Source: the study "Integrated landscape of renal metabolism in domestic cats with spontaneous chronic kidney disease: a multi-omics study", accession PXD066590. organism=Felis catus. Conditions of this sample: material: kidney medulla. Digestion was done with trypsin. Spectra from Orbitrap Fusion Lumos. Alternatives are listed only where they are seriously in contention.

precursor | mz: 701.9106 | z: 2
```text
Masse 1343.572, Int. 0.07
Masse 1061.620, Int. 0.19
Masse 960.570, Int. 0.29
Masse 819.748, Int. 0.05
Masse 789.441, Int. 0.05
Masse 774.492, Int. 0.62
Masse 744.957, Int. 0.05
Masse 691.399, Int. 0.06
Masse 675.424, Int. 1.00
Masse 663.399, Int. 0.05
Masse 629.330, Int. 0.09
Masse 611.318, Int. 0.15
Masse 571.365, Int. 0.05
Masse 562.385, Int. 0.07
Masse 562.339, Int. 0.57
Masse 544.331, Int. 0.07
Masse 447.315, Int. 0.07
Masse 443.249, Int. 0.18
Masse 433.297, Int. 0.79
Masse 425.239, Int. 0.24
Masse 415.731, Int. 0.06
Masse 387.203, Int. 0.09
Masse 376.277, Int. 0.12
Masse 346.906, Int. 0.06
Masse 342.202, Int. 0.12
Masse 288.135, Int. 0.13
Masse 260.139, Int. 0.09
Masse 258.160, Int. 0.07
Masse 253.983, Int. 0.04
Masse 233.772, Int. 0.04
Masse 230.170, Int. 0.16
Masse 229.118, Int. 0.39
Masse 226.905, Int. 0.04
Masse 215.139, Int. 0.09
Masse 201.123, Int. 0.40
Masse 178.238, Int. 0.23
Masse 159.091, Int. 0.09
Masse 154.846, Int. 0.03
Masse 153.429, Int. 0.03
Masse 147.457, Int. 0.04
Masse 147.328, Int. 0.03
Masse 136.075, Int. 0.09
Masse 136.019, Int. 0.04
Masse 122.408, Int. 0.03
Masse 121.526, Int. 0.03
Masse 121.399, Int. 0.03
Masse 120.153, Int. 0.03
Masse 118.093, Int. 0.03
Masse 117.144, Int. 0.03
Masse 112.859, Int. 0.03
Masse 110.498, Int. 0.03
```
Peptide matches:
1. DLLTWVLEGK(+229.16)	secure
Calculated mass: 1401.8071 Da; Error: -0.3 ppm; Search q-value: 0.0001; Protein's organism: Felis catus; Measured neutral mass: 1401.807 Da; Order not shown by the fragments: D1-L2
Peak labels: immonium W = 159.091; a2 = 201.123; int(LT) = 215.139; b2 = 229.118; whole tag = 230.170; int(TW-28) = 260.139; int(TW) = 288.135; b3 = 342.202; y1 = 376.277; int(TWV) = 387.203; b4-18 = 425.239; y2 = 433.297; b4 = 443.249; y3-18 = 544.331; y3 = 562.339; b5-18 = 611.318; b5 = 629.330; y4 = 675.424; y5 = 774.492; y6 = 960.570; y7 = 1061.620